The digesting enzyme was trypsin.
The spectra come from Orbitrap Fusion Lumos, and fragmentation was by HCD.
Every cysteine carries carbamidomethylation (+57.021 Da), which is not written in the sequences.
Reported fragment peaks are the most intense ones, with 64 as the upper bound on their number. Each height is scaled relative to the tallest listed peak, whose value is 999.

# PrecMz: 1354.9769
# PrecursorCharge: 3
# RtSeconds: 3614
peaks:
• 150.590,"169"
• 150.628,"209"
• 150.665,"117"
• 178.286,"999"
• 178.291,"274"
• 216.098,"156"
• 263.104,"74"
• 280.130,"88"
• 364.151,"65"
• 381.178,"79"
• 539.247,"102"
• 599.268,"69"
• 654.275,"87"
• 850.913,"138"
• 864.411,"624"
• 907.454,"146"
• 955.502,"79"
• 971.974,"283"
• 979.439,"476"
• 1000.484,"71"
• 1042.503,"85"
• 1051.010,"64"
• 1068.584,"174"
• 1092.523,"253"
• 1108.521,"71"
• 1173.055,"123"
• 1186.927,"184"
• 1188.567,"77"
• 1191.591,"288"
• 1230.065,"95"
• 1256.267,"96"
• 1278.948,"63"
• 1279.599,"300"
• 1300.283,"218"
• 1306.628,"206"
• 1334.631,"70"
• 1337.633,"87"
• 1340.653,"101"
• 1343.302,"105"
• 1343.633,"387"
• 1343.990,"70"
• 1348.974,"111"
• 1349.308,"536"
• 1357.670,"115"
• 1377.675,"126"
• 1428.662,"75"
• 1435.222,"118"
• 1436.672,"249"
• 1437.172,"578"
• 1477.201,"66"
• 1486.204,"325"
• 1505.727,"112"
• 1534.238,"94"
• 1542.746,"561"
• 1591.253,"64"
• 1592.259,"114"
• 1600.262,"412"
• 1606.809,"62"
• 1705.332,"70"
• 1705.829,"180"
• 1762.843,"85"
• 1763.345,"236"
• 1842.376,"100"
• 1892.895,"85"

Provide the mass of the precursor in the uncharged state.
The neutral mass is 4061.909 Da, from (m/z − 1.00728) × 3.

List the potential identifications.
KSYPQHTIITEESGELEGTDQDVQWVIDPLDGTTNF [confident]

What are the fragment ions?
216.098 -> int. TN, 263.104 -> y(2)-NH3, 280.130 -> y(2), 364.151 -> y(3)-NH3, 381.178 -> y(3), 539.247 -> y(5), 654.275 -> y(6), 850.913 -> b(15)(2+), 864.411 -> y(8), 907.454 -> b(16)(2+), 955.502 -> b(8), 971.974 -> b(17)(2+), 979.439 -> y(9), 1000.484 -> b(18)(2+), 1042.503 -> b(19)-NH3(2+), 1051.010 -> b(19)(2+), 1068.584 -> b(9), 1092.523 -> y(10), 1108.521 -> b(20)(2+), 1191.591 -> y(11), 1230.065 -> b(22)(2+), 1279.599 -> b(23)(2+), 1334.631 -> b(24)-H2O(2+), 1343.633 -> b(24)(2+), 1348.974 -> prec-H2O(3+), 1349.308 -> prec-NH3(3+), 1377.675 -> y(12), 1436.672 -> b(25)(2+), 1437.172 -> b(25)(2+) 13C, 1477.201 -> b(26)-H2O(2+), 1486.204 -> b(26)(2+), 1505.727 -> y(13), 1534.238 -> b(27)-NH3(2+), 1542.746 -> b(27)(2+), 1591.253 -> b(28)-H2O(2+), 1600.262 -> b(28)(2+), 1705.332 -> b(30)(2+), 1705.829 -> b(30)(2+) 13C, 1762.843 -> b(31)(2+), 1763.345 -> b(31)(2+) 13C

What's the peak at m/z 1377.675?
m/z 1377.675 corresponds to y(12), i.e. the last 12 residues (WVIDPLDGTTNF), charge 1+.